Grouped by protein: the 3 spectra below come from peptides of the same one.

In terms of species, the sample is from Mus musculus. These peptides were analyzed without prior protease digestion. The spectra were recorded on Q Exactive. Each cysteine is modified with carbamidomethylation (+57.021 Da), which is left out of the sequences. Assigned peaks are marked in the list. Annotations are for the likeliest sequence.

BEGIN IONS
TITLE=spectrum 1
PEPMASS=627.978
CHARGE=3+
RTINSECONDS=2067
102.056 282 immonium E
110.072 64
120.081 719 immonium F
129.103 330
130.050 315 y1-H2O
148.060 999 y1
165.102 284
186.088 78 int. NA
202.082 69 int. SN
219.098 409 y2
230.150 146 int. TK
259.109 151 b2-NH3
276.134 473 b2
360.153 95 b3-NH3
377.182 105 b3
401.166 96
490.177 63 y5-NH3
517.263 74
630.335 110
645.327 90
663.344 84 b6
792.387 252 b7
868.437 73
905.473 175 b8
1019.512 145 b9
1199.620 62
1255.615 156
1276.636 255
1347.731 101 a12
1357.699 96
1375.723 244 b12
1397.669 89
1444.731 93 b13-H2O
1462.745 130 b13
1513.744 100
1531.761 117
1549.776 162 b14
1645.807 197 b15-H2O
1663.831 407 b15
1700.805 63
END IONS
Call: FQTKSAELNKEVSSNAE, 99%

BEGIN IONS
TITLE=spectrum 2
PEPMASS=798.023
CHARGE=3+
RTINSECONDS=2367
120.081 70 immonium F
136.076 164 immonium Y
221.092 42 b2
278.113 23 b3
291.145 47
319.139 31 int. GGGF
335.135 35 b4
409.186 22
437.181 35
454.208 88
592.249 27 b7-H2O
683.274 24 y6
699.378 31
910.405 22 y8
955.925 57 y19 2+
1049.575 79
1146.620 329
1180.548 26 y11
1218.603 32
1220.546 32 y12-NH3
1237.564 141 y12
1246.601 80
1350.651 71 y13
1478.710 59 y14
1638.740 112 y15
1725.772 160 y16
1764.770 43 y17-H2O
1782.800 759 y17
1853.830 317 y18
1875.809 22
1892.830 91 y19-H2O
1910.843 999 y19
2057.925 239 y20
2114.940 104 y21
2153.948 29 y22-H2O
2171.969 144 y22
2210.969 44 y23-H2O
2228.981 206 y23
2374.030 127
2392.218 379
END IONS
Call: YGGGFGAGSCQLGGGRNISSCSSR, 99%

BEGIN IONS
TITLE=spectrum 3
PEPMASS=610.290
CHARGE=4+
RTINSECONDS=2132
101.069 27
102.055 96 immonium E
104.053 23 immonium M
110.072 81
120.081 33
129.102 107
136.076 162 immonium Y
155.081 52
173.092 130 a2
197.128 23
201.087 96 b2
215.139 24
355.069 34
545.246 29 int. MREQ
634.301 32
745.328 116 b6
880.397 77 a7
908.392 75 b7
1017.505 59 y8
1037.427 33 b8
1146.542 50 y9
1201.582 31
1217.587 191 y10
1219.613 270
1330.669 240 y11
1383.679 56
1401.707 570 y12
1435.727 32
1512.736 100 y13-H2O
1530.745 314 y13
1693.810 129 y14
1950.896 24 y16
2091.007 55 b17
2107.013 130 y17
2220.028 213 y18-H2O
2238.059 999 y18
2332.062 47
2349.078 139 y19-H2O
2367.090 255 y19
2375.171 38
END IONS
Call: AEMREQYEALAEKNRRDAEE, 99%

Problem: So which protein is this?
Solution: Keratin, type I cytoskeletal 13 (Krt13, P08730).

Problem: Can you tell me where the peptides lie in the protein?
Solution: YGGGFGAGSCQLGGGRNISSCSSR (12-35), AEMREQYEALAEKNRRDAEE (267-286), FQTKSAELNKEVSSNAE (288-304).

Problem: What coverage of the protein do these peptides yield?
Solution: Together they cover 61 out of 437 residues (14%).